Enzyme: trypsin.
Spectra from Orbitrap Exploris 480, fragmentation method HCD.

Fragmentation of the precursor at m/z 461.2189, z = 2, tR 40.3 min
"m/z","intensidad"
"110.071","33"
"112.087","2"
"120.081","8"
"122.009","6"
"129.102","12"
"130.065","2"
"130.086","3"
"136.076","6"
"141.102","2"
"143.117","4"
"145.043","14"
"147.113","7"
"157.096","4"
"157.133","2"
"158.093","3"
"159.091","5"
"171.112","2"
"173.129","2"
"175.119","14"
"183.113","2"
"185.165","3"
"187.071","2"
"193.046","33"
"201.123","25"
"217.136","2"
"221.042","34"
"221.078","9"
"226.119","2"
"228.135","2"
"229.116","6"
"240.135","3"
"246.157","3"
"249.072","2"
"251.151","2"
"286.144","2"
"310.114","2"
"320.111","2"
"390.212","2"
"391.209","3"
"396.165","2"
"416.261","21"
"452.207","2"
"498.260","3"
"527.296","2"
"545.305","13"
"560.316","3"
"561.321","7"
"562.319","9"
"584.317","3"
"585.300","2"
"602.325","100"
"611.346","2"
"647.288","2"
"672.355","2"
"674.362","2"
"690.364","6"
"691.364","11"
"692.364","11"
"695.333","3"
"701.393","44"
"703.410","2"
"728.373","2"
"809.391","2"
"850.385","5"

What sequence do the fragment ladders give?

A precursor at m/z 461.2189 with charge 2+ means a neutral mass of 920.423 Da.

The y ions, taken from the C-terminus, build up from water plus a proton (19.018):
y1 175.119: +156.101 = R
y2 246.157: +71.038 = A
y4 416.261: +170.104 = a mass that would fit A + V, or G + L/I
y5 545.305: +129.044 = E
y6 602.325: +57.020 = G
y7 701.393: +99.068 = V
y8 850.385: +148.992 = C(+45.99)
Step from the final y ion to the whole peptide (MH+): 71.05 = A

b ions: N-terminus first, starting mass one proton (1.007):
b2 221.042: +220.035 = a mass that would fit A + C(+45.99)
b3 320.111: +99.069 = V

So far the sequence reads AC[+45.9877]VGE<gap 170.104>AR, with masses in place of the unread parts.

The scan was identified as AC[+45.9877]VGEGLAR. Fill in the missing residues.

GL weighs 170.106, for the gap of 170.104.
The peptide's calculated mass is 920.421 Da.

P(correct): 0.99
Fragment assignments:
175.119,y1
246.157,y2
416.261,y4
545.305,y5
602.325,y6
701.393,y7
850.385,y8
221.042,b2
320.111,b3
158.093,y1-17
527.296,y5-18
584.317,y6-18
585.300,y6-17
193.046,a2
129.102,internal VG-28
143.117,internal GL-28
157.096,internal VG
171.112,internal GL
187.071,internal GE
221.078,internal C[+45.9877]V-28
249.072,internal C[+45.9877]V
112.087,immonium R-17